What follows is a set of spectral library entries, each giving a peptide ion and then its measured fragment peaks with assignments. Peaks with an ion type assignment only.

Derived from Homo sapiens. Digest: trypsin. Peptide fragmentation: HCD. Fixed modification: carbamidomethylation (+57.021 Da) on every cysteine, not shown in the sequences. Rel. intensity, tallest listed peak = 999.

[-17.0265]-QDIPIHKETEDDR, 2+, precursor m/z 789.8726
110.07 : 268 imm(H) / 175.12 : 470 y1 / 183.15 : 199 int(IP-CO) / 211.14 : 38 int(IP) / 266.16 : 78 int(HK) / 290.15 : 999 y2 / 405.17 : 89 y3 / 409.21 : 54 a4 / 437.20 : 197 b4 / 515.24 : 473 y8^2+
620.30 : 747 y10^2+ / 635.26 : 193 y5 / 676.84 : 426 y11^2+ / 687.34 : 259 b6 / 746.29 : 59 y6-H2O / 764.31 : 396 y6 / 780.87 : 101 precursor-H2O^2+ / 892.40 : 725 y7 / 1029.45 : 503 y8 / 1142.53 : 187 y9
1289.60 : 352 b11 / 1404.64 : 66 b12
Confidence: 0.99

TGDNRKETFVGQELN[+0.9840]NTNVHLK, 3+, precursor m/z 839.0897
101.07 : 205 imm(Q) / 110.07 : 457 imm(H) / 120.08 : 162 imm(F) / 129.10 : 429 y1-H2O / 130.09 : 162 y1-NH3 / 147.11 : 324 y1 / 186.09 : 226 int(GQ) / 221.13 : 63 int(TF-CO) / 249.12 : 147 int(TF) / 251.15 : 83 int(HL)
260.20 : 219 y2 / 315.13 : 157 int(GQE) / 397.26 : 376 y3 / 451.72 : 73 b8^2+ / 525.25 : 83 b9^2+ / 527.29 : 124 y9^2+ / 574.79 : 335 b10^2+ / 658.82 : 134 b12-NH3^2+ / 667.33 : 248 b12^2+ / 672.34 : 69 b6
711.41 : 161 y6 / 722.84 : 65 b13-H2O^2+ / 731.85 : 400 b13^2+ / 788.39 : 193 b14^2+ / 801.38 : 154 b7 / 825.46 : 293 y7 / 833.08 : 84 precursor-H2O^3+ / 833.41 : 239 precursor-NH3^3+ / 845.89 : 199 b15^2+ / 940.48 : 999 y8
1049.49 : 229 b9 / 1053.57 : 448 y9 / 1059.99 : 188 b19^2+ / 1148.55 : 193 b10 / 1182.60 : 271 y10 / 1205.59 : 108 b11 / 1367.69 : 341 y12
Confidence: 0.90
Competing matches: TGDNRKETFVGQELNN[+0.9840]TNVHLK 0.05

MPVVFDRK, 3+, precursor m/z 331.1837
120.08 : 88 imm(F) / 129.10 : 33 y1-H2O / 130.09 : 31 y1-NH3 / 143.60 : 49 y2-NH3^2+ / 147.11 : 25 y1 / 152.11 : 175 y2^2+ / 169.13 : 999 int(PV-CO) / 171.15 : 132 int(VV-CO) / 197.13 : 489 int(PV) / 199.14 : 42 int(VV)
219.15 : 30 int(VF-CO) / 247.14 : 10 int(VF) / 263.10 : 13 int(FD) / 283.16 : 26 y4^2+ / 285.20 : 11 y2-H2O / 286.19 : 59 y2-NH3 / 287.50 : 73 y7^3+ / 296.20 : 94 int(PVV) / 303.21 : 277 y2 / 328.17 : 46 b3
382.23 : 11 y6^2+ / 401.21 : 13 y3-NH3 / 418.24 : 116 y3 / 419.20 : 27 int(FDR) / 430.75 : 61 y7^2+ / 518.27 : 69 int(VFDR) / 547.30 : 56 y4-H2O / 558.30 : 12 int(PVVFD) / 565.31 : 477 y4 / 646.37 : 59 y5-H2O
647.36 : 55 y5-NH3 / 664.38 : 854 y5 / 763.45 : 213 y6
Confidence: 0.99

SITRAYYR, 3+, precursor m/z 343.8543
112.09 : 17 imm(R-NH3) / 136.08 : 55 imm(Y) / 158.09 : 33 y1-NH3 / 173.13 : 552 a2 / 175.12 : 75 y1 / 201.12 : 27 b2 / 321.16 : 23 y2-NH3 / 338.18 : 31 y2 / 356.18 : 29 y5-NH3^2+ / 364.70 : 26 y5^2+
406.71 : 33 y6-NH3^2+ / 415.22 : 999 y6^2+ / 462.76 : 21 y7-H2O^2+ / 471.76 : 128 y7^2+ / 492.26 : 47 int(TRAY) / 501.25 : 36 y3 / 572.28 : 114 y4 / 711.36 : 24 y5-NH3
Confidence: 0.99

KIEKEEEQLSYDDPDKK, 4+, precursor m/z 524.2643
129.10 : 773 y1-H2O / 130.09 : 135 y1-NH3 / 136.08 : 999 imm(Y) / 147.11 : 229 y1 / 213.09 : 71 int(DP) / 223.11 : 268 int(SY-CO) / 231.06 : 133 int(DD) / 235.14 : 161 y4-H2O^2+ / 240.10 : 53 int(EQ-H2O) / 244.15 : 419 y4^2+
251.10 : 60 int(SY) / 257.20 : 49 y2-H2O / 258.11 : 50 int(EQ) / 275.21 : 425 y2 / 279.10 : 126 int(YD) / 341.18 : 252 int(PDK) / 353.22 : 48 b3-H2O / 366.13 : 61 int(SYD) / 371.23 : 62 b3 / 372.23 : 57 y3-H2O
390.24 : 302 y3 / 469.28 : 184 y4-H2O / 487.29 : 708 y4 / 598.81 : 42 b10-H2O^2+ / 599.31 : 55 b10-NH3^2+ / 602.31 : 50 y5 / 717.35 : 114 y6 / 1014.51 : 46 b8
Confidence: 0.99